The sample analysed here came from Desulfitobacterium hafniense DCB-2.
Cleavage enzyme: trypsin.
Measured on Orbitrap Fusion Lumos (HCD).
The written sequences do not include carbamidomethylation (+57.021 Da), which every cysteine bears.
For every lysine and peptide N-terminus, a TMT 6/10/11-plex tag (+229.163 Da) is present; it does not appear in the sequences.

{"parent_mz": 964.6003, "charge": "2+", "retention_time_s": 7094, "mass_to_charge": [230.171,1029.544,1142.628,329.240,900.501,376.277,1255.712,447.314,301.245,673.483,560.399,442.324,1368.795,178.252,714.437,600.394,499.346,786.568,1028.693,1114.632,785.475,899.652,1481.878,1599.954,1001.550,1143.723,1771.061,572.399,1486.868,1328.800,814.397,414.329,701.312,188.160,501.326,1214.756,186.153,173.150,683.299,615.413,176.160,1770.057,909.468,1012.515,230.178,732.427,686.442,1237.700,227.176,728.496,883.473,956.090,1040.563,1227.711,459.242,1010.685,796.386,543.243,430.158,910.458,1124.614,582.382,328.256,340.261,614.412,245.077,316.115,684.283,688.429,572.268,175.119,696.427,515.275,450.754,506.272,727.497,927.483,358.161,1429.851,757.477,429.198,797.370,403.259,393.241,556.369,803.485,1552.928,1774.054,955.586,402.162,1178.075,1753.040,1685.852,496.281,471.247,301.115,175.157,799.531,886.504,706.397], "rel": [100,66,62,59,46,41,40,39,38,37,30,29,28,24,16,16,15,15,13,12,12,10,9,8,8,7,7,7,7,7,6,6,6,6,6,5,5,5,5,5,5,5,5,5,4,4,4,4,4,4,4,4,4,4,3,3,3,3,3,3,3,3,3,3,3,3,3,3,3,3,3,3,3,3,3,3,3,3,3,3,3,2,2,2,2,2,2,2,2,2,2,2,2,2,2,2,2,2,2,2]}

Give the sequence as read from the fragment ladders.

With m/z 964.6003 and charge 2+, the precursor has a neutral mass of 1927.186 Da.

Starting from water plus a proton (19.018), the y series reads from the C-terminus:
y1 376.277: +357.259 = K(+229.16)
y2 447.314: +71.037 = A
y3 560.399: +113.085 = L/I
y4 673.483: +113.084 = L/I
y5 786.568: +113.085 = L/I
y6 899.652: +113.084 = L/I
y7 1028.693: +129.041 = E
y8 1143.723: +115.030 = D
y9 1214.756: +71.033 = A
y10 1328.800: +114.044 = N
y11 1429.851: +101.051 = T
y12 1486.868: +57.017 = G
y13 1599.954: +113.086 = L/I
Final y -> MH+: 328.24 = V with the terminal +229.16

b fragments, read from the N-terminus, starting with one proton (1.007):
b1 329.240: +328.233 = V with the terminal +229.16
b2 442.324: +113.084 = L/I
b3 499.346: +57.022 = G
b4 600.394: +101.048 = T
b5 714.437: +114.043 = N
b6 785.475: +71.038 = A
b7 900.501: +115.026 = D
b8 1029.544: +129.043 = E
b9 1142.628: +113.084 = L/I
b10 1255.712: +113.084 = L/I
b11 1368.795: +113.083 = L/I
b12 1481.878: +113.083 = L/I
b13 1552.928: +71.050 = A
MH+ less water exceeds the last b ion by 357.25, corresponding to K(+229.16)

Sequence matched: VLGTNADELILLAK (theoretical mass 1927.176 Da). Note that the steps do not separate L from I.

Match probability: 99%
Peak assignments: int. LI = 227.18 | whole tag = 230.17 | int. DE = 245.08 | int. NAD = 301.12 | a1 = 301.25 | int. ADE = 316.12 | b1 = 329.24 | int. LIL = 340.26 | int. DEL = 358.16 | y1 = 376.28 | int. TNAD = 402.16 | a2 = 414.33 | int. ADEL = 429.20 | int. NADE = 430.16 | b2 = 442.32 | y2 = 447.31 | int. DELI = 471.25 | b3 = 499.35 | y3 = 560.40 | a4 = 572.40 | b4-18 = 582.38 | b4 = 600.39 | y4 = 673.48 | a5 = 686.44 | b5-18 = 696.43 | b5 = 714.44 | a6 = 757.48 | b6 = 785.48 | y5 = 786.57 | b7-17 = 883.47 | y6 = 899.65 | b7 = 900.50 | precursor-18^2 = 955.59 | precursor-17^2 = 956.09 | a8 = 1001.55 | y7-18 = 1010.69 | b8-17 = 1012.52 | y7 = 1028.69 | b8 = 1029.54 | a9 = 1114.63 | b9-18 = 1124.61 | b9 = 1142.63 | y8 = 1143.72 | y9 = 1214.76 | a10 = 1227.71 | b10-18 = 1237.70 | b10 = 1255.71 | y10 = 1328.80 | b11 = 1368.80 | y11 = 1429.85 | b12 = 1481.88 | y12 = 1486.87 | b13 = 1552.93 | y13 = 1599.95